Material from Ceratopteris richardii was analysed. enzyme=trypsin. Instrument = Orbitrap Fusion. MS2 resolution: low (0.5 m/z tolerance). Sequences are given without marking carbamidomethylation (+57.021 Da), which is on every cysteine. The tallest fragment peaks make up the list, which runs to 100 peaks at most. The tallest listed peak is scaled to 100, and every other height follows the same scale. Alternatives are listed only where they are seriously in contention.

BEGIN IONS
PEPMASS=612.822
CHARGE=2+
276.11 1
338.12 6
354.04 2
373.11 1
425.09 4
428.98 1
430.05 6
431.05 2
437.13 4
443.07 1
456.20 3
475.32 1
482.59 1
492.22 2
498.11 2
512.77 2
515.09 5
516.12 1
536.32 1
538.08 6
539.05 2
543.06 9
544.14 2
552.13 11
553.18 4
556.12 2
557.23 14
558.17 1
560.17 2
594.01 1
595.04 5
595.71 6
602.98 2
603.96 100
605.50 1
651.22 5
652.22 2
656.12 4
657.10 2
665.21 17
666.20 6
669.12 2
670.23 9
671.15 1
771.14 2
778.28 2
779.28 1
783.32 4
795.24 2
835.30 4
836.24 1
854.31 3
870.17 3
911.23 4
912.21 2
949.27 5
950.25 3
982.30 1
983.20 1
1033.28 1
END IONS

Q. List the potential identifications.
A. QFNGLLDVYR (confidence 99%)

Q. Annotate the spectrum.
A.
mz,ion
338.12,y2
430.05,b4-NH3
431.05,b4-NH3 isotope
437.13,y3
543.06,b5-NH3
544.14,b5-NH3 isotope
552.13,y4
553.18,y4 isotope
603.96,prec-H2O++
656.12,b6-NH3
657.10,b6-NH3 isotope
665.21,y5
666.20,y5 isotope
771.14,b7-NH3
778.28,y6
779.28,y6 isotope
835.30,y7
836.24,y7 isotope

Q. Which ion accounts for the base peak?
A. That peak, m/z 603.96, is prec-H2O++: the whole peptide after loss of water.

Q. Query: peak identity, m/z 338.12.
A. The signal at m/z 338.12 corresponds to y2, namely the last 2 residues (YR), charge 1+.